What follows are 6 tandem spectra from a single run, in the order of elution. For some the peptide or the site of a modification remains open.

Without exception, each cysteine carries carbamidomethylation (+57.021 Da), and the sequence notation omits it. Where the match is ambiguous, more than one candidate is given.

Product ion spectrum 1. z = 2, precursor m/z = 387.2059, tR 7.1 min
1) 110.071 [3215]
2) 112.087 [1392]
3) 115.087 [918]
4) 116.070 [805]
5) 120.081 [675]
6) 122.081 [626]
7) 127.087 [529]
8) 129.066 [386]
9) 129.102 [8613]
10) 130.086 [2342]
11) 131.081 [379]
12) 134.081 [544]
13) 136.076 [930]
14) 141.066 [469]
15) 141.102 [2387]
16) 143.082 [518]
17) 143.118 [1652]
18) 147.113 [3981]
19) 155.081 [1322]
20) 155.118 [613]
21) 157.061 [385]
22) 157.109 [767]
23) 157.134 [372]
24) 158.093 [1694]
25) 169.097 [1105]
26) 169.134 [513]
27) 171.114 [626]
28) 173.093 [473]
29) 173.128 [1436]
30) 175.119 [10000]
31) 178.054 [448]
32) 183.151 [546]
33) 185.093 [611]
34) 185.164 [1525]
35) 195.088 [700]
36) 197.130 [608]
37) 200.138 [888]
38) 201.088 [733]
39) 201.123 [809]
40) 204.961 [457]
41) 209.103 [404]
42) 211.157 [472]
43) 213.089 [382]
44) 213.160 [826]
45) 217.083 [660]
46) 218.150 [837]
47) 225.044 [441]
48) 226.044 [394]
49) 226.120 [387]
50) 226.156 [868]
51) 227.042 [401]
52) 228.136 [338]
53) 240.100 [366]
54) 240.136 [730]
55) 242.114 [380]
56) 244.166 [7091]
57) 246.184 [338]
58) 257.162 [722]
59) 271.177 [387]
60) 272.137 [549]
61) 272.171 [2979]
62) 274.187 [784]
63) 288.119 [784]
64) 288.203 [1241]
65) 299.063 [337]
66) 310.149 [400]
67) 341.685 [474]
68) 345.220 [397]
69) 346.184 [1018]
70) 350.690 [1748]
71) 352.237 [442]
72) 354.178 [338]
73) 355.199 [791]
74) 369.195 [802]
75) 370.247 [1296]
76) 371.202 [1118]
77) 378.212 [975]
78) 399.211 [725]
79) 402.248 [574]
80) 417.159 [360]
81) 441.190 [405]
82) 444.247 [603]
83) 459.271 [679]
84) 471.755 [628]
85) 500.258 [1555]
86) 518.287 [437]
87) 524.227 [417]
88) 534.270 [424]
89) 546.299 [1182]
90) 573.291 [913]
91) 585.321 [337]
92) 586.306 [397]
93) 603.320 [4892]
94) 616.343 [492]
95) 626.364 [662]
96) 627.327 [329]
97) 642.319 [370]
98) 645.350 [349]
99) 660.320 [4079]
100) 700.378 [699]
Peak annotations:
- 129.102: y(1)-H2O
- 244.166: y(2)
- 660.320: y(6)
- 147.113: y(1)
- 130.086: y(1)-NH3
- 173.128: a(2)
- 573.291: y(5)
- 226.156: y(2)-H2O
- 201.123: b(2)
- 355.199: y(3)-H2O
- 288.119: internal-SEA
- 444.247: y(4)
- 417.159: internal-SEAE
ID: ISEAEPK - fair

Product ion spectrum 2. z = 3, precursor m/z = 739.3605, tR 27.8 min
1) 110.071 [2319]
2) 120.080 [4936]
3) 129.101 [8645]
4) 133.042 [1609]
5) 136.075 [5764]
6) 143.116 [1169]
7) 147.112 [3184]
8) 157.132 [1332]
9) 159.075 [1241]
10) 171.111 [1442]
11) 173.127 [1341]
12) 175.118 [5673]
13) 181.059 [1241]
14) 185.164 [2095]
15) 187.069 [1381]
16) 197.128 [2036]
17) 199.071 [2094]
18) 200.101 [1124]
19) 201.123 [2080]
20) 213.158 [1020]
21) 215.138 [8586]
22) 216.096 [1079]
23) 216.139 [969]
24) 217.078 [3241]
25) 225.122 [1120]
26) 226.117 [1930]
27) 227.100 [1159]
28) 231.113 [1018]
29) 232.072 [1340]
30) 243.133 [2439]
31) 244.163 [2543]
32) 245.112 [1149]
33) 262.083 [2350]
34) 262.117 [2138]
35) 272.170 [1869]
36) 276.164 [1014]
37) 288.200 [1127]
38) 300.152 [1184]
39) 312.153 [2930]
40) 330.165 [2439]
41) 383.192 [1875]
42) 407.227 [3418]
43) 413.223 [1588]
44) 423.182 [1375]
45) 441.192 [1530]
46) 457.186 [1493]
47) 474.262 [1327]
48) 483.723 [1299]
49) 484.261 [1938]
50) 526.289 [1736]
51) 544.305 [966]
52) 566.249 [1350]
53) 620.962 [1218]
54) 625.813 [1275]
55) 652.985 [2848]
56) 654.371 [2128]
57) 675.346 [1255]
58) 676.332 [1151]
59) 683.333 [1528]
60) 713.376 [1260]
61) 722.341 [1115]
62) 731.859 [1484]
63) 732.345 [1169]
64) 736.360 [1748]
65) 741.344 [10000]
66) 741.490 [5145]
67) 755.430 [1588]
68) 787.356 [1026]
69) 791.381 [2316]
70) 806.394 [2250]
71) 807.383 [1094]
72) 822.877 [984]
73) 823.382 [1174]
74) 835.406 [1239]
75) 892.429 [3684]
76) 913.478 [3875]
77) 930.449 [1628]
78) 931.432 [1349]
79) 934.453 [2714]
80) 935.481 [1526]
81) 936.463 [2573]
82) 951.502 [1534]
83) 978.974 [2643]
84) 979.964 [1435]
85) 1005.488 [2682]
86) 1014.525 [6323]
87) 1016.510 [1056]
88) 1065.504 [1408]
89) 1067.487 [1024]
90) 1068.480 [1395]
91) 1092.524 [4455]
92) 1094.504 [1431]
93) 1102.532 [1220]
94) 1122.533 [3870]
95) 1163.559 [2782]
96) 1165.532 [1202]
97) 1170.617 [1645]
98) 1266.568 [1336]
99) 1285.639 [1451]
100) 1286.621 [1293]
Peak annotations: none
ID: unknown

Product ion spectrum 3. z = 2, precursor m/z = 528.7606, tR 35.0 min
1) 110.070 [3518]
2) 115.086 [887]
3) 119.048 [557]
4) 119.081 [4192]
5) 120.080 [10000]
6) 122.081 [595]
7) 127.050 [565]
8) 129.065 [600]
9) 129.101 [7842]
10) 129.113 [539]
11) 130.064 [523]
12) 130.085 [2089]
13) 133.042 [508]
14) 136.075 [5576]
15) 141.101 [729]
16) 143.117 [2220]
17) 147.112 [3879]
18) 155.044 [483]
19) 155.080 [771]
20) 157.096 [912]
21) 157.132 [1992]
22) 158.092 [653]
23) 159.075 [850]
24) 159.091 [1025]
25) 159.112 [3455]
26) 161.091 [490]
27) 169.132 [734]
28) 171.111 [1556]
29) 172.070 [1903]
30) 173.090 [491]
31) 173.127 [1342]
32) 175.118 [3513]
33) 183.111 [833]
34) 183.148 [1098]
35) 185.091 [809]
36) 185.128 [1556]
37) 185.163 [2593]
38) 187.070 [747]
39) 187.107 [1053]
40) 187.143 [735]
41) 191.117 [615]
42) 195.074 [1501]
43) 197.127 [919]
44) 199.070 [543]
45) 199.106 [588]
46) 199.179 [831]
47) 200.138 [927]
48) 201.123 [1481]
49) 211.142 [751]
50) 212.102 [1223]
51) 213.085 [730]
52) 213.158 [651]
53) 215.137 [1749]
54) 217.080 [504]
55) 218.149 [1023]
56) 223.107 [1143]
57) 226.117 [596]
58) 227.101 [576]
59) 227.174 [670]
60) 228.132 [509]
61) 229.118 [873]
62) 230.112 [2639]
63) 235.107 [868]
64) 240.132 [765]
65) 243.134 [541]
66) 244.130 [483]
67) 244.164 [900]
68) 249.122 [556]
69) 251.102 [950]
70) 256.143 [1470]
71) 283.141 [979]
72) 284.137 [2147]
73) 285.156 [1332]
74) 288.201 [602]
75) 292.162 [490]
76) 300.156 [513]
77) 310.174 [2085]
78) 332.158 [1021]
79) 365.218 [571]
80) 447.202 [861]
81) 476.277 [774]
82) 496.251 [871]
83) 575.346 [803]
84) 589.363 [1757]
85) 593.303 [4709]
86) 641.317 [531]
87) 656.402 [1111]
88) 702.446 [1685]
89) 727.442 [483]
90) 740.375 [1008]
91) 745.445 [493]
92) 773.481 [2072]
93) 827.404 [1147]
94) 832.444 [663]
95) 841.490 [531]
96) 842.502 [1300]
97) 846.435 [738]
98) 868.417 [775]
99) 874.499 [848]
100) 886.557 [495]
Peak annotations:
- 120.080: Imm-F
- 129.101: y(1)-H2O
- 136.075: Imm-Y
- 593.303: y(4)
- 147.112: y(1)
- 230.112: b(2)
- 130.085: y(1)-NH3
- 310.174: y(2)
- 212.102: b(2)-H2O
- 827.404: y(6)
- 159.091: Imm-W
- 332.158: internal-SFP
- 740.375: y(5)
- 496.251: y(3)
- 447.202: internal-PWY
- 213.085: b(2)-NH3
- 292.162: y(2)-H2O
ID: TQSFPWYK - good
Precursor error: -0.9 ppm
Explained intensity: 35%

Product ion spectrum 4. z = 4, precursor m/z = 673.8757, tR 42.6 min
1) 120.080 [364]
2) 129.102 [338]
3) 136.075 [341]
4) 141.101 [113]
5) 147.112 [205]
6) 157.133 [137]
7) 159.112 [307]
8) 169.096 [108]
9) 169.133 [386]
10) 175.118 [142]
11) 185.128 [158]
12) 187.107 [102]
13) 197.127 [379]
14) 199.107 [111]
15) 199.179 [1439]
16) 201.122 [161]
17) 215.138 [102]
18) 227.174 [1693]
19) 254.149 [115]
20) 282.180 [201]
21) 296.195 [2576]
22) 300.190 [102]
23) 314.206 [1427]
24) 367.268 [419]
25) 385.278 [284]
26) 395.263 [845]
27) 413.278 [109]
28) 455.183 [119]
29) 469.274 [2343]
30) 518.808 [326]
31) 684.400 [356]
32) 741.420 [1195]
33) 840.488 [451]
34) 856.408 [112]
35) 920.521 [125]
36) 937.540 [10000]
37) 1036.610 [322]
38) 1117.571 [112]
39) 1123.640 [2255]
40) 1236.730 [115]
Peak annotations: none
ID: no confident match

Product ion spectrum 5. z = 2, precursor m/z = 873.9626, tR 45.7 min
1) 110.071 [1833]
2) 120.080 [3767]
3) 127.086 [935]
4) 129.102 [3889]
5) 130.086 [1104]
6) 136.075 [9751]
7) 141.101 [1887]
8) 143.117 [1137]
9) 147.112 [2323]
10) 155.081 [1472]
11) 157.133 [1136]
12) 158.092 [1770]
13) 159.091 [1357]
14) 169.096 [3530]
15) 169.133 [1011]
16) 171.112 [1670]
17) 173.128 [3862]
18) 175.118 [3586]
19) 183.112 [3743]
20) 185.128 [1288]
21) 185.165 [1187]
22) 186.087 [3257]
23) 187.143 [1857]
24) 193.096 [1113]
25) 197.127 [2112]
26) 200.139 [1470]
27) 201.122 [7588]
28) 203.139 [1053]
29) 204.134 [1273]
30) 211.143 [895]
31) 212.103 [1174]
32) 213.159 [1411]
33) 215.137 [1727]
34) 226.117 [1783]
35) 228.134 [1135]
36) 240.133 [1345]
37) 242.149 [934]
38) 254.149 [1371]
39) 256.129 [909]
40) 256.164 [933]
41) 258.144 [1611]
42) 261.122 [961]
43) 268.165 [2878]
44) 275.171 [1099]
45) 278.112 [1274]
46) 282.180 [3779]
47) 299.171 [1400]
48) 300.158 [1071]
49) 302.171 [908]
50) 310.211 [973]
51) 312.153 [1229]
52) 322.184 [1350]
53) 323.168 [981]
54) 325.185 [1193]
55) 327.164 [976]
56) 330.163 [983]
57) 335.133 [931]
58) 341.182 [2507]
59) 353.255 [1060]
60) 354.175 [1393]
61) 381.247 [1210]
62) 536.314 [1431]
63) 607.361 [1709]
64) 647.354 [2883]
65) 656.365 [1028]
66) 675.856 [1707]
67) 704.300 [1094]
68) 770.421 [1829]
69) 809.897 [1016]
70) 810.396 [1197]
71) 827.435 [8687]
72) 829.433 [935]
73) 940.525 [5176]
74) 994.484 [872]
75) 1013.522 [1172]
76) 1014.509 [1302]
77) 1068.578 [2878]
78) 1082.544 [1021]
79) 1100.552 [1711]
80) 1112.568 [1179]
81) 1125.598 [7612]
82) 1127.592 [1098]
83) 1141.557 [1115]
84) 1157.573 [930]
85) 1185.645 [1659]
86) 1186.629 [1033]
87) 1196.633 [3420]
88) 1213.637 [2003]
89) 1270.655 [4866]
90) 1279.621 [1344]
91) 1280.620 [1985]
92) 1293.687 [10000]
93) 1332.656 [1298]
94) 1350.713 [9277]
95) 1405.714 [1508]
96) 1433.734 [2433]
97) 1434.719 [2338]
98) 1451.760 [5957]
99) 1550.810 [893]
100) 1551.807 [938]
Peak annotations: none
ID: unassigned

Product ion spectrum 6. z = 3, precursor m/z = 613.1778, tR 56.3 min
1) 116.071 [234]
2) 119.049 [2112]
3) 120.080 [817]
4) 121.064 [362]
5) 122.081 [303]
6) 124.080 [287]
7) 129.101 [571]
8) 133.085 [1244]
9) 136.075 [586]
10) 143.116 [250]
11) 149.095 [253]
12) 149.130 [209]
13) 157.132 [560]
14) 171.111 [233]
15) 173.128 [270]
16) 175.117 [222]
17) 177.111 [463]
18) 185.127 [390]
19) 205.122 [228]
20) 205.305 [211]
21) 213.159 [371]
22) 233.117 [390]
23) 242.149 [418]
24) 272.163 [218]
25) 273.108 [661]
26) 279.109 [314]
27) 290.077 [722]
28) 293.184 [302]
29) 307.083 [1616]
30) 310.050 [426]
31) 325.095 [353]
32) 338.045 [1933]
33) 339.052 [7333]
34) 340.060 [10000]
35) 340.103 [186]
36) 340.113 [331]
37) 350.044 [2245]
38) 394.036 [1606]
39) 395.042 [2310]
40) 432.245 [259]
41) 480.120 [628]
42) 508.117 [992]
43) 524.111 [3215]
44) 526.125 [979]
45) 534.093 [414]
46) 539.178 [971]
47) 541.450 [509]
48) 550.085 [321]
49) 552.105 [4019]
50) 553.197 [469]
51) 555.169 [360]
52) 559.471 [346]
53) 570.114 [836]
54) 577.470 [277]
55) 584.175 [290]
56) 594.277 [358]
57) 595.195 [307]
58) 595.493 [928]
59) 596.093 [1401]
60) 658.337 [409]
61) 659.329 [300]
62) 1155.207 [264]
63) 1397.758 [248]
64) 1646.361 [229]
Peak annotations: none
ID: no peptide assigned

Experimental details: Ex vivo fecal microbiota cultured with drugs; proteins trypsin-digested; label-free nanoLC-MS/MS on C18 tip column, 1 h gradient, Orbitrap Exploris 480, DDA top-15 HCD. Sample conditions: organism: human gut metagenome; material: feces (ex vivo cultured gut microbiota). Enzyme: trypsin. How were the spectra acquired? On Orbitrap Exploris 480, using HCD.